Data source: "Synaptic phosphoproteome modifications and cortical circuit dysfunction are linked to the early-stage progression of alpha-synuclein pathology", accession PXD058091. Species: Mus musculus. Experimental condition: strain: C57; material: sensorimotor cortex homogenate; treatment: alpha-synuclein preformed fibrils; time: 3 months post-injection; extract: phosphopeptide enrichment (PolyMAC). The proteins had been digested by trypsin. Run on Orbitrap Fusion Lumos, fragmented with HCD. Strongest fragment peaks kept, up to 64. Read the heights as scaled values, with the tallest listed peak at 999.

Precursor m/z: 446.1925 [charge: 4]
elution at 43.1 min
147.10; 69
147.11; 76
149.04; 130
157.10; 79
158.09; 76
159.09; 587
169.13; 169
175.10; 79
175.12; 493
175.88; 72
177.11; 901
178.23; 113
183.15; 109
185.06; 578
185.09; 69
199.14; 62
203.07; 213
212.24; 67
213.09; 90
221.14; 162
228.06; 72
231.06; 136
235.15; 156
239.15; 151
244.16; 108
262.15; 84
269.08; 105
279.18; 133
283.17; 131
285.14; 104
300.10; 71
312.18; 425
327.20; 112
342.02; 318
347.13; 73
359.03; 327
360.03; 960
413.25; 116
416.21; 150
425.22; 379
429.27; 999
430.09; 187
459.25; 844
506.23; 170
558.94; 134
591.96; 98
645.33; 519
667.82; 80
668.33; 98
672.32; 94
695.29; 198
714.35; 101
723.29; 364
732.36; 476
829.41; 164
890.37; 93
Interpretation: DDGC[Carbamidomethyl]YRGEPSWFHR (very high, 99%)
Theoretical neutral mass: 1780.7376 Da | Precursor mass error: +1.8 ppm | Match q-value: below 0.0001 | Protein: Transgelin-3 (Tagln3, Q9R1Q8) | Location: 140-153
Fragment matches:
y1-17: 158.09
Imm-W: 159.09
y1: 175.12
a2: 203.07
b2: 231.06
y2: 312.18
y3: 459.25
int. YRGE: 506.23
y4: 645.33
y10^2: 667.82
y10^2 M+1: 668.33
y5-18: 714.35
y5: 732.36
y6: 829.41